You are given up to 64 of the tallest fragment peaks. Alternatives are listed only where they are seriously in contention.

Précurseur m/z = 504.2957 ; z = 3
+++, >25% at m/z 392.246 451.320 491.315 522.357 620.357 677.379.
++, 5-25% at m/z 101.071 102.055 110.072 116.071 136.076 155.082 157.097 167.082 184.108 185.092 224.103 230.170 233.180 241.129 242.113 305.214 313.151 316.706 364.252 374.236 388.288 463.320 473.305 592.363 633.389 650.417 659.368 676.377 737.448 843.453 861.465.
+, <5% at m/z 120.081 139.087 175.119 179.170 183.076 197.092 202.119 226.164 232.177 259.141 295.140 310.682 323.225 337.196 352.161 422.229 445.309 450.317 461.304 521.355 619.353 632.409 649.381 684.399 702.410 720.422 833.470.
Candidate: [+304.2071]-SVEGPSQAK[+304.2071], confident
Modifications: a TMTpro tag on the N-terminus and a TMTpro tag on K9 | Elemental formula: C53[13C]14H113N13[15N]4O21 | Precursor mass error: +0.3 ppm | Matched intensity: 81% | Source protein: Filamin-A (FLNA, P21333) | Position in protein: 612-620 | Measured neutral mass: 1509.865 Da
Assignments: {"immonium Q": 101.071, "immonium E": 102.055, "int GP": 155.082, "int PS-CO": 157.097, "int PS-H2O": 167.082, "int PS": 185.092, "int GPS-H2O": 224.103, "y1++": 226.164, "int GPS": 242.113, "int PSQ-H2O": 295.140, "tag ion": 305.214, "int PSQ": 313.151, "a1": 364.252, "b1": 392.246, "y1": 451.320, "a2": 463.320, "b2-H2O": 473.305, "b2": 491.315, "y2": 522.357, "a3": 592.363, "b3": 620.357, "y3-H2O": 632.409, "y3-NH3": 633.389, "a4": 649.381, "y3": 650.417, "b4-H2O": 659.368, "b4": 677.379, "y4-NH3": 720.422, "y4": 737.448, "a6": 833.470, "b6-H2O": 843.453, "b6": 861.465}

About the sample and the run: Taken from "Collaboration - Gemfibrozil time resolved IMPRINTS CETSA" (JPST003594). Sample species: Homo sapiens. Conditions of this sample: strain: PC3; fraction: 8. Proteins were cut into peptides with trypsin. These are HCD spectra acquired on Q Exactive.